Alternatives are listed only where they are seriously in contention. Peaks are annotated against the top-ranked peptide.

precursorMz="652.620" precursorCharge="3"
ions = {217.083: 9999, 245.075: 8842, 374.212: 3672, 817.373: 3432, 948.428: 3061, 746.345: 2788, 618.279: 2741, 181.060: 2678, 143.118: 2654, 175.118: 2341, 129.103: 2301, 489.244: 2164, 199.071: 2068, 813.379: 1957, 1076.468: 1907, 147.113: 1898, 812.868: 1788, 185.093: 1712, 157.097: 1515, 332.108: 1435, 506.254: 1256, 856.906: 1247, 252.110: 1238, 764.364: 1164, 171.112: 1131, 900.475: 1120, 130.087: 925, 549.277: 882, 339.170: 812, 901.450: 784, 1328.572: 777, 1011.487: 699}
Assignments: 217.08 [a2], 245.08 [b2], 374.21 [y3], 817.37 [y7], 948.43 [y8], 746.35 [y6], 618.28 [y5], 175.12 [y1], 489.24 [y4], 1076.47 [y9], 812.87 [y14++], 332.11 [b3], 252.11 [internal NH], 764.36 [y13++], 549.28 [internal PSINH]
Best match: DESPSINHQMAQEDAQR, 99%
Elemental formula: C77H122N26O32S
Calculated mass: 1954.8439 Da
Intensity explained: 65%
From protein: Annexin (Anxa7, F7F6D1)
Location: 341-357
Observed mass: 1954.838 Da
Order taken from the database: D1-E2, S5-H8, A15-Q16

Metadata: The sample under study is from Rattus norvegicus. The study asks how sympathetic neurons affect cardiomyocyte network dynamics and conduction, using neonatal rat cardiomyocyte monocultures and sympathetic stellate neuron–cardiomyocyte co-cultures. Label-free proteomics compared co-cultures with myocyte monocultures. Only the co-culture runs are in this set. Digestion protease: trypsin. MS/MS acquired on Q Exactive.